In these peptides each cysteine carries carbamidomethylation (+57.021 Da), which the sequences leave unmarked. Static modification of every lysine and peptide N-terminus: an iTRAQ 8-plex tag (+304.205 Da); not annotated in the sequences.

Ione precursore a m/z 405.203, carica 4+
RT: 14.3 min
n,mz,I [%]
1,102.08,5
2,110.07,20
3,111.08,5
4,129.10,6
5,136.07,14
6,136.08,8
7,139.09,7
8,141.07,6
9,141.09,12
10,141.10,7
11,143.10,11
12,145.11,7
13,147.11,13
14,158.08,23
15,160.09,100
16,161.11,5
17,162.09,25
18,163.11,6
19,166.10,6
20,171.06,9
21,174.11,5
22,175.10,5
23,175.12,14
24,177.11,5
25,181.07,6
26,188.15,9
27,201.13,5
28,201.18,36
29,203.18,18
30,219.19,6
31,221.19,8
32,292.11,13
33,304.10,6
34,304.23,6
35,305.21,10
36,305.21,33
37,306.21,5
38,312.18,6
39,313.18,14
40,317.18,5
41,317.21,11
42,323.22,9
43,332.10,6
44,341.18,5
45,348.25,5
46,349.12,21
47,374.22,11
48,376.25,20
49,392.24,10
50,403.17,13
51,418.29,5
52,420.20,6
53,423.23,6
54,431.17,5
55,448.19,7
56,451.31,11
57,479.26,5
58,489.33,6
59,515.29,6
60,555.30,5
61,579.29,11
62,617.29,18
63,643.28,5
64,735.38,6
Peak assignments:
y1 +R: 175.12
y2 +H: 312.18
b1 +S: 392.24
b2 +Y: 555.30
Imm-H: 110.07
Imm-Y: 136.07
intact tag: 305.21
Peptide call: SYTVGVTM[+15.9949]M[+15.9949]HR
Probability: 0.90
Mods: oxidation on M8 and oxidation on M9
Molecular formula: C61[13C]7H112N19[15N]O21S2
Monoisotopic mass: 1616.7958 Da
Bonds covered: 4 of 10
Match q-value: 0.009
Observed mass: 1616.783 Da
Order not fixed by the main ion series: T3-M9

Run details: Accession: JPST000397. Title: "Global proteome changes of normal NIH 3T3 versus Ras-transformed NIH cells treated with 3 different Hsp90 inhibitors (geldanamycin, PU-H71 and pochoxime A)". Origin (species): Mus musculus. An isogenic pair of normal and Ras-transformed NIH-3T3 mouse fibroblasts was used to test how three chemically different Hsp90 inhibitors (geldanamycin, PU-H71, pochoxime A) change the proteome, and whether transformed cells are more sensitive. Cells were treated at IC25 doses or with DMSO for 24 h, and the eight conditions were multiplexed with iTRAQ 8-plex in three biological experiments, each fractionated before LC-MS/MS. Experimental condition: material: cultured fibroblast cells; time: 24 h treatment; medium: DMEM with 10% fetal bovine serum; mixed in run: normal NIH-3T3 and Ras-transformed NIH-3T3 cells treated with vehicle (DMSO), geldanamycin, PU-H71 or pochoxime A. Proteins were digested with trypsin. Recorded on TripleTOF 5600.